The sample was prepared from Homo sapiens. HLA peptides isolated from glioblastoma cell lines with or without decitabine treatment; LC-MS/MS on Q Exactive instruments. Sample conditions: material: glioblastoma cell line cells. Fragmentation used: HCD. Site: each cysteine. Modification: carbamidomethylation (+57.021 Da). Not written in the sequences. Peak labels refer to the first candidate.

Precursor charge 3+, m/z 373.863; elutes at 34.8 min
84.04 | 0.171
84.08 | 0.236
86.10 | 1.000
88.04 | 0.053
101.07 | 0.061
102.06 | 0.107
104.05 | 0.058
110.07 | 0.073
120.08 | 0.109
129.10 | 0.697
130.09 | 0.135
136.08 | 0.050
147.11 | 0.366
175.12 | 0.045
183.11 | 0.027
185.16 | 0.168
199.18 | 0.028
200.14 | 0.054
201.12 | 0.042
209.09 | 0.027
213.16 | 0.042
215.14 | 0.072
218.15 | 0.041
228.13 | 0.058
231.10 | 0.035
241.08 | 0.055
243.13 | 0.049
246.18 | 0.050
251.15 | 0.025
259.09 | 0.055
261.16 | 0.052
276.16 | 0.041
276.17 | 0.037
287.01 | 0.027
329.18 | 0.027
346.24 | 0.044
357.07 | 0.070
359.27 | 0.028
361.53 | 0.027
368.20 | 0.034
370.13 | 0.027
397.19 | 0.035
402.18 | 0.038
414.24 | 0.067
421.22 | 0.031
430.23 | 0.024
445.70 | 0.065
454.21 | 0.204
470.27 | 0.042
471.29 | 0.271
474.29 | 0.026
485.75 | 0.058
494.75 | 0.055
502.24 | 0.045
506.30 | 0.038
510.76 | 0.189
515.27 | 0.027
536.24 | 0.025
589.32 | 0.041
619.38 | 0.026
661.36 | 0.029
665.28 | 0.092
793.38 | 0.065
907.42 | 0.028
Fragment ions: imm. E-H2O (84.04); imm. K-NH3 (84.08); imm. L/I (86.10); imm. E (102.06); imm. M (104.05); y1-H2O (129.10); y1-NH3 (130.09); y1 (147.11); a2 (185.16); LN-CO internal (200.14); b2 (213.16); LN internal (228.13); EE-CO internal (231.10); EE-H2O internal (241.08); EE internal (259.09); y2 (276.16); y6++ (397.19); y7-NH3++ (445.70); y7++ (454.21); y8-NH3++ (502.24); y8++ (510.76); y4 (536.24); y5 (665.28); y6 (793.38); y7 (907.42)
Sequences that fit: {"VLNKEEMEK": "confident"}
Modifications: none
Molecular formula: C47H82N12O17S
Backbone bonds with an ion: 7 of 8